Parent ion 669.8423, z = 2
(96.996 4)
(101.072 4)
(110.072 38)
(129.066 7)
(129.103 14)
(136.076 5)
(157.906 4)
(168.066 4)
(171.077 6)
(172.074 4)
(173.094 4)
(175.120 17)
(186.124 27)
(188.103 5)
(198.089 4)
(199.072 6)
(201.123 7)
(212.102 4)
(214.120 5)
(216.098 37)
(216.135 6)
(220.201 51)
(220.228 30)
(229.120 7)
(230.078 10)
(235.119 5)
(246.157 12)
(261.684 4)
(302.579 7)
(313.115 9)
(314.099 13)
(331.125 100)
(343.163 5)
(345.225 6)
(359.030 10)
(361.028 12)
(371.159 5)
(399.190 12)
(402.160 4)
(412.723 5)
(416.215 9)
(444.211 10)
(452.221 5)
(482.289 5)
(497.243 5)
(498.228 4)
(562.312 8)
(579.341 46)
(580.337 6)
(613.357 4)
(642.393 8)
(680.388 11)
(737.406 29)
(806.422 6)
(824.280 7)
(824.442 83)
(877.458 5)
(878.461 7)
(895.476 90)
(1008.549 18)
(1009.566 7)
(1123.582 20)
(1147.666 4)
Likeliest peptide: TNDLASGTPHVAR, secure
Modifications: none
Molecular formula: C55H91N19O20
Calculated mass: 1337.6688 Da
Mass error: +0.9 ppm
Matched intensity: 70%
Bonds covered: 11 of 12
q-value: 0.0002
Precursor neutral mass: 1337.670 Da
Identified fragments: 110.072 = immonium H, 175.120 = y1, 188.103 = a2, 198.089 = b2-H2O, 199.072 = b2-NH3, 201.123 = DL-CO internal, 216.098 = b2, 229.120 = DL internal, 230.078 = ND internal, 235.119 = PH internal, 246.157 = y2, 313.115 = b3-H2O, 314.099 = b3-NH3, 331.125 = b3, 343.163 = NDL internal, 345.225 = y3, 412.723 = y8²⁺, 416.215 = a4, 444.211 = b4, 482.289 = y4, 497.243 = b5-H2O, 562.312 = y5-NH3, 579.341 = y5, 680.388 = y6, 737.406 = y7, 806.422 = y8-H2O, 824.442 = y8, 877.458 = y9-H2O, 878.461 = y9-NH3, 895.476 = y9, 1008.549 = y10, 1123.582 = y11

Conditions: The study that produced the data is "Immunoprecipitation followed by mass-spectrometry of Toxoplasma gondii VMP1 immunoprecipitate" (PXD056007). The sample was taken from Toxoplasma gondii RH. The sample: strain: RH TIR1; material: tachyzoites grown in human foreskin fibroblasts; genotype: VMP1 auxin-inducible degron, HA-tagged; treatment: no auxin (IAA); time: 48 h post-infection; extract: anti-HA immunoprecipitate. Proteolysis: trypsin. Mass spectrometer: Q Exactive HF. Fragmentation method: HCD.